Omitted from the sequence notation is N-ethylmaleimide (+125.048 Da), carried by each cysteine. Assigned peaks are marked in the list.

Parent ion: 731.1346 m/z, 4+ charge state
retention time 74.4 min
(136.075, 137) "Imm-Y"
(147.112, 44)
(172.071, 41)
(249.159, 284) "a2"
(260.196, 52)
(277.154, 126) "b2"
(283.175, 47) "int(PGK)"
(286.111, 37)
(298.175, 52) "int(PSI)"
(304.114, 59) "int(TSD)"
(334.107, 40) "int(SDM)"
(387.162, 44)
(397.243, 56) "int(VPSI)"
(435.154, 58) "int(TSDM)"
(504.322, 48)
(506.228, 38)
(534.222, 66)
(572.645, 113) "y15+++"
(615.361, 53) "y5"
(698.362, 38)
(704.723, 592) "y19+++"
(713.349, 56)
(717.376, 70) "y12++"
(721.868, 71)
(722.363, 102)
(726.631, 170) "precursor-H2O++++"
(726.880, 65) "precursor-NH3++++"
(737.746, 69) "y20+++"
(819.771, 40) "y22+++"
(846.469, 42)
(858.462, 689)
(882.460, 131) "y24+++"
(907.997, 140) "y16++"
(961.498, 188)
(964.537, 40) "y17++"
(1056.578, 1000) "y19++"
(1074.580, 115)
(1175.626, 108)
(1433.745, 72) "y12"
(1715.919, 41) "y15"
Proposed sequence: LYTSDMVPSIVPGKPELVHNEPVPFR
Reliability: 0.90
Mods: none | Molecular formula: C134H209N33O38S | Theoretical neutral mass: 2920.5157 Da | Error: -2.2 ppm | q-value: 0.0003 | Measured neutral mass: 2920.509 Da

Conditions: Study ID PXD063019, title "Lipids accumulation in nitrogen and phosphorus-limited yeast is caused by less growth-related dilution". The study covers Yarrowia lipolytica and Rhodotorula toruloides. Conditions of this sample: strain: IFO0880; material: cells; method: label-free data-dependent acquisition, Orbitrap Fusion Lumos. Cleavage enzyme: trypsin. These are HCD spectra.